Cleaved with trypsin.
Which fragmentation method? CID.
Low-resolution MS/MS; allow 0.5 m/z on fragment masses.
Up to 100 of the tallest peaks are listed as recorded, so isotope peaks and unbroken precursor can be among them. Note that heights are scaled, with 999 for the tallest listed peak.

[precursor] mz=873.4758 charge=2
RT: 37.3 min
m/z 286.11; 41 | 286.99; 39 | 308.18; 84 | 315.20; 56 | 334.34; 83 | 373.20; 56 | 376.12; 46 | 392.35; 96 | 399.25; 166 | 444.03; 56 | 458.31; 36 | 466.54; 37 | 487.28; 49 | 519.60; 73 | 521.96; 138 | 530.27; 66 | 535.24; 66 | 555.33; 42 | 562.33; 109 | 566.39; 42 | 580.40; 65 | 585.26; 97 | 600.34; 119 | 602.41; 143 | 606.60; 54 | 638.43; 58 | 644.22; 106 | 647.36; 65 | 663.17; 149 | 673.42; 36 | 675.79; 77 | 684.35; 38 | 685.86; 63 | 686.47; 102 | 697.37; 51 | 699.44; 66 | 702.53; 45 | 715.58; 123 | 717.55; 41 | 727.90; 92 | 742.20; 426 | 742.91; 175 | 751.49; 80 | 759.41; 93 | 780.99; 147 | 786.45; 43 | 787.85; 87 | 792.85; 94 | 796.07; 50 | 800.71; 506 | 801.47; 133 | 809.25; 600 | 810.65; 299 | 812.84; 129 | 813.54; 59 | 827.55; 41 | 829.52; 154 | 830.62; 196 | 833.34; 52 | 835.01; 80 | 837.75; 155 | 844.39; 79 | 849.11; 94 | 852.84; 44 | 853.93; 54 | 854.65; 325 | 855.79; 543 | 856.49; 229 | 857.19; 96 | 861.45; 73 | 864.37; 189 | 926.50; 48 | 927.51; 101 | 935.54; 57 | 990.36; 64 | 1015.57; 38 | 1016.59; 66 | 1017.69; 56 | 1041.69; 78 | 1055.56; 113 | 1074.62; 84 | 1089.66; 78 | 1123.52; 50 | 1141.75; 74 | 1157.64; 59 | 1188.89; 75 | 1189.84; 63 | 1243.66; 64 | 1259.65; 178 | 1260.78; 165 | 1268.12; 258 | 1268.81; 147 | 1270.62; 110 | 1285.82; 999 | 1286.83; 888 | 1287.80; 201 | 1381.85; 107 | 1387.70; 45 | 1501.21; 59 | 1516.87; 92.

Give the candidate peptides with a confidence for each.
1) ANFKPVQTEEDKLVK [firm]

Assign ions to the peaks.
b3-18	315.20
y4	487.28
a5	530.27
y5	602.41
y13^2+	780.99
b14^2+	800.71
p-18^2+	864.37
b9	1015.57
y9	1089.66
y10	1188.89
y10 13C	1189.84
b11	1259.65
b11 13C	1260.78
y11-17	1268.81
y11	1285.82
y11 13C	1286.83
b12	1387.70

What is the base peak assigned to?
The annotation at m/z 1285.82 is y11, which stands for the last 11 residues (PVQTEEDKLVK), charge 1+.